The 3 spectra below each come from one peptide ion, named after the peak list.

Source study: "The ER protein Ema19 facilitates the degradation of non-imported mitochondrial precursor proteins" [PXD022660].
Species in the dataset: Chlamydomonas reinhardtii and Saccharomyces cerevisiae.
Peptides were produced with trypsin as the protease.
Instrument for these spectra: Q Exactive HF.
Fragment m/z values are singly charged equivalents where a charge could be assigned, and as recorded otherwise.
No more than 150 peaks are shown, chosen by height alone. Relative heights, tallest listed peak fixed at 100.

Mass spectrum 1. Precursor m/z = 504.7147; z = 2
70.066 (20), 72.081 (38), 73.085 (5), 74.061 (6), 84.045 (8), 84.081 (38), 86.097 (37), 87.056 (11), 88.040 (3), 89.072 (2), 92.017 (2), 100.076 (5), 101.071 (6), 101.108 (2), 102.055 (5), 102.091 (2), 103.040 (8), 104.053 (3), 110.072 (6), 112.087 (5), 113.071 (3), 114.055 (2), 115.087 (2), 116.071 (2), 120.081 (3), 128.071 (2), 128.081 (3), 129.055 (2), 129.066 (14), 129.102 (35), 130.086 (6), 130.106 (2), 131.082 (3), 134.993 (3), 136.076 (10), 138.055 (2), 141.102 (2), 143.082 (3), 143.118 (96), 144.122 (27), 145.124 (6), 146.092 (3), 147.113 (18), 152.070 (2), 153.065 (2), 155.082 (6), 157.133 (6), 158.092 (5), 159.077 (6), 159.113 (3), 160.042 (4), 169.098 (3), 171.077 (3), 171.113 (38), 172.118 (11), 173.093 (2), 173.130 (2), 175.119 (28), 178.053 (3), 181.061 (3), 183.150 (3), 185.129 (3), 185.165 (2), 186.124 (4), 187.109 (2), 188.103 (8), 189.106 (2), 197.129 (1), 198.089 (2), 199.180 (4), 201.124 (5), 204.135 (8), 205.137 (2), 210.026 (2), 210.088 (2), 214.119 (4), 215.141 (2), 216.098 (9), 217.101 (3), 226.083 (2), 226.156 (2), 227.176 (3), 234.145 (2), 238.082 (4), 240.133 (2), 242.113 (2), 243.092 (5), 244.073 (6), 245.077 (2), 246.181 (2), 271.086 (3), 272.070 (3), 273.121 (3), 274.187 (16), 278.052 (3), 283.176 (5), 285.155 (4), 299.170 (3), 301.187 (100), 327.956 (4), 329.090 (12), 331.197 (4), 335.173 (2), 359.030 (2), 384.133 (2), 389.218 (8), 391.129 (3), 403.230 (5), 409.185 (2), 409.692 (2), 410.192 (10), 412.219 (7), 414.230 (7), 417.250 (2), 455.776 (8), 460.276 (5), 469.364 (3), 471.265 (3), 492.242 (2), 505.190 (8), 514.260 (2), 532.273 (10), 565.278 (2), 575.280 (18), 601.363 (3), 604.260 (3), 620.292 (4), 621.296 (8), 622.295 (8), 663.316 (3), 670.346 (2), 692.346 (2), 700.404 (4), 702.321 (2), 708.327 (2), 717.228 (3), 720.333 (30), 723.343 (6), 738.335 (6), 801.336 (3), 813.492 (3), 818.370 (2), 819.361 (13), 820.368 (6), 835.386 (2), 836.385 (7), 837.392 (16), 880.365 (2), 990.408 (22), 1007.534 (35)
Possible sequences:
  QC[Carbamidomethyl]GMEEVR: confident
Modified residues: carbamidomethylation on C2; Theoretical neutral mass: 1007.4165 Da
Annotation:
* 72.081 = imm V
* 73.085 = imm V iso1
* 84.045 = imm E-H2O
* 101.071 = a1+
* 102.055 = imm E
* 104.053 = imm M
* 112.087 = imm R-NH3
* 158.092 = y1-NH3+
* 175.119 = y1+
* 271.086 = b2-H2O+
* 272.070 = b2-NH3+
* 274.187 = y2+
* 329.090 = b3-NH3+
* 403.230 = y3+
* 514.260 = y4-H2O+
* 532.273 = y4+
* 663.316 = y5+
* 702.321 = y6-H2O+
* 717.228 = b6-H2O+
* 720.333 = y6+
* 880.365 = y7+

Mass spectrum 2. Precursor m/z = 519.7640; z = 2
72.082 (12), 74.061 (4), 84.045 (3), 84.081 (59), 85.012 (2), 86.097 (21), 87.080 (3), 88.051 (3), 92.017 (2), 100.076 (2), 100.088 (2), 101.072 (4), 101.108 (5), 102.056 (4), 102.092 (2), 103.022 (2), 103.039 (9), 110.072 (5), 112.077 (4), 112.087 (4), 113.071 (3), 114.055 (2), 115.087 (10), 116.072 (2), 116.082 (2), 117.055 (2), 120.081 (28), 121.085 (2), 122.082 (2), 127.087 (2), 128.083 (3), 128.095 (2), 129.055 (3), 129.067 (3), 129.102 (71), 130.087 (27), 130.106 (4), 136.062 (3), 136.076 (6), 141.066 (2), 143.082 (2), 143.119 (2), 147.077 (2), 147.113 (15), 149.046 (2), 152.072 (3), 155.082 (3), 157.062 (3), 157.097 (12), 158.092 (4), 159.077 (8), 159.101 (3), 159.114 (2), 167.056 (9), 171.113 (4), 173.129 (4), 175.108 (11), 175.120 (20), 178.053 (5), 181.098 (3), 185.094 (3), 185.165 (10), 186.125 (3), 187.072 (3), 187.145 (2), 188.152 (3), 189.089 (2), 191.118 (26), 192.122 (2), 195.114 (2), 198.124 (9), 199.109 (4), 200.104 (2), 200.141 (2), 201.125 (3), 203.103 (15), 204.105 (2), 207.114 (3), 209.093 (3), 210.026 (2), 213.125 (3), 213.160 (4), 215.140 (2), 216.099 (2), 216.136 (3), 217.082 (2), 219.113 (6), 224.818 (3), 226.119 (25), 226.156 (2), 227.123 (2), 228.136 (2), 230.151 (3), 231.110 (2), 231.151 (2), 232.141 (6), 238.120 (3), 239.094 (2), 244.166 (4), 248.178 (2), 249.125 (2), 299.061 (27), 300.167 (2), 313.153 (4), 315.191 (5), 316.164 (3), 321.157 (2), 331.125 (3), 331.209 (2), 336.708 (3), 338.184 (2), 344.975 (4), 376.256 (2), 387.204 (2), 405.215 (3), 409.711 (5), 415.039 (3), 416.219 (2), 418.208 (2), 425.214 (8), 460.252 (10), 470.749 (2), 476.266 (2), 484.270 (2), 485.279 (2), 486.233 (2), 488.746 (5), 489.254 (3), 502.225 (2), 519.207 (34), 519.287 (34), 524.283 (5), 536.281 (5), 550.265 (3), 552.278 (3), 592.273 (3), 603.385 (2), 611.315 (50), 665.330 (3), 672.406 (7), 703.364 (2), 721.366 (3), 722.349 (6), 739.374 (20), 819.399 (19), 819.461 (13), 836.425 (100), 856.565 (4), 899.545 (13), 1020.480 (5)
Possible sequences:
  TTPQSVSYR: confident
Modified residues: none; Theoretical neutral mass: 1037.5142 Da; From protein: E3 ubiquitin-protein ligase HEL2 (HEL2, Q05580); Residues: 529-537
Annotation:
* 72.082 = imm V
* 74.061 = a1+
* 84.045 = imm Q-NH3
* 101.072 = imm Q
* 112.087 = imm R-NH3
* 136.076 = imm Y
* 158.092 = y1-NH3+
* 175.108 = a2+
* 175.120 = y1+
* 185.094 = b2-H2O+
* 203.103 = b2+
* 204.105 = b2+ iso1
* 313.153 = internal-PQS
* 321.157 = y2-NH3+
* 338.184 = y2+
* 409.711 = y7-H2O++
* 425.214 = y3+
* 524.283 = y4+
* 611.315 = y5+
* 721.366 = y6-H2O+
* 722.349 = y6-NH3+
* 739.374 = y6+
* 819.399 = y7-NH3+
* 836.425 = y7+

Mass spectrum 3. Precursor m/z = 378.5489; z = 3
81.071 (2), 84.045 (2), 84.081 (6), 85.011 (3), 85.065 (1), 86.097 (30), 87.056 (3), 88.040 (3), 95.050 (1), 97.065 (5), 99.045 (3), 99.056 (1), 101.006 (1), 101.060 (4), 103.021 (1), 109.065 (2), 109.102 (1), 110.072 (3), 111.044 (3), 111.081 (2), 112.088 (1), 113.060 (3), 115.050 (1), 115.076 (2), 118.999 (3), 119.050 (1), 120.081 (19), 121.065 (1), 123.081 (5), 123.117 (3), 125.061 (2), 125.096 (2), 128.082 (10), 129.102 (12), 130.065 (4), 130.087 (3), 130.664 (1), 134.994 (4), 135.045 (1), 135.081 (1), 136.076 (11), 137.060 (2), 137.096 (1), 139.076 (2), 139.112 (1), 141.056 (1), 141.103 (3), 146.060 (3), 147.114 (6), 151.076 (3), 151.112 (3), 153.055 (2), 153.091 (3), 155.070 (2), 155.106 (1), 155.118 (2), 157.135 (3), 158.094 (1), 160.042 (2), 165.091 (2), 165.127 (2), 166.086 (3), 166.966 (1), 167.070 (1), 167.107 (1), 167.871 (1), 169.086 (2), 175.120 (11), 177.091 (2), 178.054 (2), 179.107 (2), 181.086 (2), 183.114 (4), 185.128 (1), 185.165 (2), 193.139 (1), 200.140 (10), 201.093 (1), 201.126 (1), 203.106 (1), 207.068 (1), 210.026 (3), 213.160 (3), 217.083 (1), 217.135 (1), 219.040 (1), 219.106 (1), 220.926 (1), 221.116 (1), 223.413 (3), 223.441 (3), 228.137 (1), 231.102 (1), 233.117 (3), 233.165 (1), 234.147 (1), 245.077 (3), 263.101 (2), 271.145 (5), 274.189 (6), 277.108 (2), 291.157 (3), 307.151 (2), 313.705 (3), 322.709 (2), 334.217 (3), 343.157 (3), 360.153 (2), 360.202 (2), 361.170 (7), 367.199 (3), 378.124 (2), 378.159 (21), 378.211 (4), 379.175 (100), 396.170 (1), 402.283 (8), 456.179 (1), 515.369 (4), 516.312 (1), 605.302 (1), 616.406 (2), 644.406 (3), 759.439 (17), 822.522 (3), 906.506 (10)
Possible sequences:
  NLFDELKVR: confident
Modified residues: none; Theoretical neutral mass: 1132.6241 Da; From protein: H/ACA ribonucleoprotein complex non-core subunit NAF1 (NAF1, P53919); Residues: 203-211
Annotation:
* 84.045 = imm E-H2O
* 84.081 = imm K-NH3
* 86.097 = imm L/I
* 87.056 = a1+
* 88.040 = imm D
* 112.088 = imm R-NH3
* 120.081 = imm F
* 158.094 = y1-NH3+
* 175.120 = y1+
* 200.140 = a2+
* 228.137 = b2+
* 274.189 = y2+
* 313.705 = y5-H2O++
* 322.709 = y5++
* 402.283 = y3+
* 515.369 = y4+
* 644.406 = y5+
* 759.439 = y6+
* 906.506 = y7+